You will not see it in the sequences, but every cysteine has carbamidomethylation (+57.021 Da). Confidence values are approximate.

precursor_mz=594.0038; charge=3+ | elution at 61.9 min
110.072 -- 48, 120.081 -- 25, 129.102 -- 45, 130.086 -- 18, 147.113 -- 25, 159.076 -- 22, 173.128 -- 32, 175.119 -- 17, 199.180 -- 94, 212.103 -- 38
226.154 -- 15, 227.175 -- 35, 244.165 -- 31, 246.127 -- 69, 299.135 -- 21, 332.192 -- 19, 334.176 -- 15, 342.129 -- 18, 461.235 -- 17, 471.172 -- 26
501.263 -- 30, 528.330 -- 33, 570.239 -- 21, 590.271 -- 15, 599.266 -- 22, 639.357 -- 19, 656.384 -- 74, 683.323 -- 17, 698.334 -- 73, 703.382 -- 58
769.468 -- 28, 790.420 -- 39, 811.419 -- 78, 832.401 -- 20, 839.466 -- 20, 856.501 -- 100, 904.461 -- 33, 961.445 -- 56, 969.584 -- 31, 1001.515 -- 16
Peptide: KPEDEVLISIQQRPK
P(correct): 99%
Modifications: none | Calculated monoisotopic mass: 1778.9890 Da | Bonds covered: 10 of 14 | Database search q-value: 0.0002 | Protein match: Calpain-5 (Capn5, O08688) | Protein positions: 396-410 | Measured neutral mass: 1778.990 Da
Interpreted peaks:
ion	m/z
y1-H2O	129.102
y1-NH3	130.086
y1	147.113
int. LI-CO	199.180
b2	226.154
int. LI	227.175
y2	244.165
int. PED	342.129
int. PEDE	471.172
y4	528.330
int. PEDEV	570.239
b5	599.266
y5-NH3	639.357
y5	656.384
int. PEDEVL	683.323
b6	698.334
y6	769.468
b7	811.419
y7-NH3	839.466
y7	856.501
y8	969.584

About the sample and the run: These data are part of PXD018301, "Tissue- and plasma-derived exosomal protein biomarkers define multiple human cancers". Organisms in this study: Homo sapiens and Mus musculus. The study profiles the proteome of exosomes and exomeres from cancer cell lines, tissue explants, plasma and other bodily fluids to find pan-exosome markers and cancer-specific exosomal protein biomarkers. Experimental condition: strain: Pan02 (pancreatic cancer cell line); material: exosomes from cell culture supernatant; extract: sequential ultracentrifugation, tryptic digest. Peptides were generated by digestion with trypsin. Acquired with HCD fragmentation.